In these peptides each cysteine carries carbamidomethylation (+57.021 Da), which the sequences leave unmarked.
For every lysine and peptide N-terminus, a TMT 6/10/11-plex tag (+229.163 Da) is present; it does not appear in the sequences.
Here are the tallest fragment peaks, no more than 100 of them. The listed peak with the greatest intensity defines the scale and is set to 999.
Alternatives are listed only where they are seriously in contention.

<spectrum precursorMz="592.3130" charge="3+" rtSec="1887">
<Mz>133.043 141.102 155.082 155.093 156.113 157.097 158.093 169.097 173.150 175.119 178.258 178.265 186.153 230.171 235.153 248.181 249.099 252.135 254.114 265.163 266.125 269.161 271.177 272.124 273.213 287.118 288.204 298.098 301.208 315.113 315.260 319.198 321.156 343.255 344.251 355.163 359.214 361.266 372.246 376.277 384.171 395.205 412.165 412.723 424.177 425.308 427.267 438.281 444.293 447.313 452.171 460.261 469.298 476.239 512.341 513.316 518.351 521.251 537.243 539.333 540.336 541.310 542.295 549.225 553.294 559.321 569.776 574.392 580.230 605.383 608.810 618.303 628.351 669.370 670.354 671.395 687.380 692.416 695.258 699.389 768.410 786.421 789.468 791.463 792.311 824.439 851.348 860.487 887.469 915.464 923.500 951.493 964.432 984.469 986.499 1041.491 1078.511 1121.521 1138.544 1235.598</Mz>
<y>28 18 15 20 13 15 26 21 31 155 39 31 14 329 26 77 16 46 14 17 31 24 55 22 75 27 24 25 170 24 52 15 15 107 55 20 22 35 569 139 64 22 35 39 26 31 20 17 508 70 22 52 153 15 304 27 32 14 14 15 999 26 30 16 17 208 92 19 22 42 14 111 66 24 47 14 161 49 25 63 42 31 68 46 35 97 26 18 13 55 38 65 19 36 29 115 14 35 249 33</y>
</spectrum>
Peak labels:
540.34 b4+
372.25 b2+
444.29 y4+
230.17 cleaved tag
512.34 a4+
1138.54 y10+
559.32 y5+
301.21 b1+
687.38 y6+
175.12 y1+
469.30 b3+
1041.49 y9+
618.30 y11++
824.44 y7+
569.78 y10++
273.21 a1+
951.49 b8+
271.18 y2-NH3+
344.25 a2+
670.35 y6-NH3+
252.14 internal-PPG
791.46 b7+
412.72 y7++
923.50 a8+
984.47 y8+
412.17 internal-PPGC
1121.52 y10-NH3+
1235.60 y11+
266.13 internal-HQ
542.30 y5-NH3+
133.04 immonium C(cam)
158.09 y1-NH3+
695.26 internal-PGCHQN(+0.98)
298.10 internal-CH
315.11 internal-PGC
288.20 y2+
580.23 internal-PGCHQ
452.17 internal-PGCH
272.12 internal-N(+0.98)GV
169.10 internal-AP
427.27 y4-NH3+
141.10 internal-AP-CO
549.23 internal-PPGCH
155.08 internal-PG
157.10 internal-GV
608.81 b10++
521.25 y9++
Leading candidate: AAPAPPGCHQN(+0.98)GVIR 99%
Modifications: deamidation on N11; Chemical formula: C73[13C]4H124N23[15N]O22S; Precursor mass error: +1.4 ppm; Matched intensity: 74%; Backbone bonds with an ion: 13 of 14; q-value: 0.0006; Protein: Unconventional myosin-Ie isoform X2 (Myo1e, A0A9J7GXG6); Protein's organism: Cricetulus griseus; Precursor neutral mass: 1773.917 Da; Residues the ladder does not order: G12-V13

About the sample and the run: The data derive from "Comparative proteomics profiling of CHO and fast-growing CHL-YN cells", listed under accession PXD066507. Species of origin: Cricetulus griseus. Sample conditions: tmt channels: CHO-K1-IgG cells, CHL-YN-IgG cells, lung tissue (triplicates); fraction: 24. Digestion of the proteins employed trypsin. MS2 spectra: HCD, acquired on Orbitrap Fusion Lumos.